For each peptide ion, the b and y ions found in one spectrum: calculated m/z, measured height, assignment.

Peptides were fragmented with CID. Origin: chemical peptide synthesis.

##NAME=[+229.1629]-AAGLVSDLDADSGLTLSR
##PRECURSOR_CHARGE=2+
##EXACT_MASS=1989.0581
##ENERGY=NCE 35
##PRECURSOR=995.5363
mz = 733.420 | i = 999 | assignment = y7
mz = 919.484 | i = 659 | assignment = y9
mz = 843.477 | i = 629 | assignment = b7
mz = 1257.652 | i = 589 | assignment = b11
mz = 1071.588 | i = 519 | assignment = b9
mz = 1147.595 | i = 450 | assignment = y11
mz = 1349.654 | i = 370 | assignment = y13
mz = 542.350 | i = 340 | assignment = b4
mz = 641.418 | i = 290 | assignment = b5
mz = 429.266 | i = 210 | assignment = b3
mz = 1448.723 | i = 200 | assignment = y14
mz = 1618.828 | i = 130 | assignment = y16
mz = 1689.865 | i = 110 | assignment = y17
mz = 956.561 | i = 100 | assignment = b8
mz = 372.244 | i = 90 | assignment = b2
mz = 728.450 | i = 90 | assignment = b6
mz = 1262.622 | i = 90 | assignment = y12
mz = 1034.511 | i = 80 | assignment = y10
mz = 1142.625 | i = 70 | assignment = b10
mz = 301.207 | i = 60 | assignment = b1
mz = 848.447 | i = 60 | assignment = y8
mz = 646.388 | i = 50 | assignment = y6
mz = 1514.790 | i = 50 | assignment = b14
mz = 1344.684 | i = 40 | assignment = b12
mz = 1561.807 | i = 40 | assignment = y15
mz = 476.283 | i = 30 | assignment = y4
mz = 1401.706 | i = 30 | assignment = b13
mz = 1615.838 | i = 30 | assignment = b15
mz = 1815.954 | i = 30 | assignment = b17
mz = 1728.922 | i = 20 | assignment = b16
mz = 375.235 | i = 10 | assignment = y3
mz = 589.367 | i = 10 | assignment = y5

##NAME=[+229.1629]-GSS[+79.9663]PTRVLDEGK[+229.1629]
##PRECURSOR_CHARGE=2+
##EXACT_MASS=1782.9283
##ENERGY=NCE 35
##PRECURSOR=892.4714
mz = 562.340 | i = 999 | assignment = y3
mz = 1222.603 | i = 689 | assignment = b9
mz = 1243.721 | i = 250 | assignment = y9
mz = 433.297 | i = 190 | assignment = y2
mz = 790.451 | i = 90 | assignment = y5
mz = 677.367 | i = 80 | assignment = y4
mz = 1351.646 | i = 80 | assignment = b10
mz = 376.276 | i = 70 | assignment = y1
mz = 704.837 | i = 60 | assignment = b11^2+
mz = 994.492 | i = 60 | assignment = b7
mz = 1045.620 | i = 60 | assignment = y7
mz = 1107.576 | i = 60 | assignment = b8
mz = 622.364 | i = 50 | assignment = y9^2+
mz = 541.222 | i = 30 | assignment = b3
mz = 705.863 | i = 20 | assignment = y10^2+
mz = 749.379 | i = 20 | assignment = y11^2+
mz = 1408.667 | i = 20 | assignment = b11
mz = 374.224 | i = 10 | assignment = b2
mz = 739.323 | i = 10 | assignment = b5

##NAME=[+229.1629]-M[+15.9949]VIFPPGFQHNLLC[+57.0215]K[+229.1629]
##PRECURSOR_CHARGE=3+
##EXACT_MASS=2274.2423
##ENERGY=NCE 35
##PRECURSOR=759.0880
mz = 649.390 | i = 999 | assignment = y3
mz = 876.517 | i = 999 | assignment = y5
mz = 536.306 | i = 958 | assignment = y2
mz = 813.937 | i = 937 | assignment = b12^2+
mz = 736.427 | i = 874 | assignment = b4
mz = 770.419 | i = 687 | assignment = y11^2+
mz = 870.479 | i = 479 | assignment = b13^2+
mz = 700.373 | i = 416 | assignment = b10^2+
mz = 1013.576 | i = 375 | assignment = y6
mz = 376.276 | i = 354 | assignment = y1
mz = 507.292 | i = 291 | assignment = y6^2+
mz = 1262.681 | i = 291 | assignment = b9
mz = 589.358 | i = 270 | assignment = b3
mz = 673.366 | i = 270 | assignment = y9^2+
mz = 950.494 | i = 270 | assignment = b14^2+
mz = 762.474 | i = 250 | assignment = y4
mz = 843.953 | i = 208 | assignment = y12^2+
mz = 644.855 | i = 166 | assignment = y8^2+
mz = 721.892 | i = 166 | assignment = y10^2+
mz = 377.206 | i = 146 | assignment = b1
mz = 950.029 | i = 146 | assignment = y14^2+
mz = 476.274 | i = 125 | assignment = b2
mz = 987.553 | i = 125 | assignment = b7
mz = 1134.622 | i = 125 | assignment = b8
mz = 900.495 | i = 83 | assignment = y13^2+
mz = 571.321 | i = 62 | assignment = y7^2+
mz = 833.479 | i = 62 | assignment = b5
mz = 1141.635 | i = 62 | assignment = y7
mz = 1442.778 | i = 62 | assignment = y10
mz = 1345.725 | i = 42 | assignment = y9
mz = 930.532 | i = 21 | assignment = b6
mz = 1288.703 | i = 21 | assignment = y8
mz = 1539.830 | i = 21 | assignment = y11

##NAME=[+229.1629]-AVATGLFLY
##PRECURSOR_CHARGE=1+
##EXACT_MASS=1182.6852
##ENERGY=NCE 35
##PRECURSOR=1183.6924
mz = 889.534 | i = 999 | assignment = b7
mz = 1002.619 | i = 909 | assignment = b8
mz = 742.466 | i = 589 | assignment = b6
mz = 629.382 | i = 270 | assignment = b5
mz = 572.361 | i = 130 | assignment = b4
mz = 471.313 | i = 110 | assignment = b3
mz = 400.276 | i = 100 | assignment = b2

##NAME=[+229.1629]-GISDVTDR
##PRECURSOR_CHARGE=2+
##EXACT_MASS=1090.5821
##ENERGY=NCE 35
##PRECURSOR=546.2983
mz = 602.335 | i = 999 | assignment = b4
mz = 490.262 | i = 849 | assignment = y4
mz = 917.478 | i = 539 | assignment = b7
mz = 175.119 | i = 180 | assignment = y1
mz = 701.403 | i = 140 | assignment = b5
mz = 802.451 | i = 100 | assignment = b6
mz = 400.276 | i = 60 | assignment = b2
mz = 692.321 | i = 60 | assignment = y6
mz = 287.192 | i = 50 | assignment = b1
mz = 487.308 | i = 50 | assignment = b3
mz = 605.289 | i = 30 | assignment = y5
mz = 805.405 | i = 30 | assignment = y7
mz = 391.194 | i = 20 | assignment = y3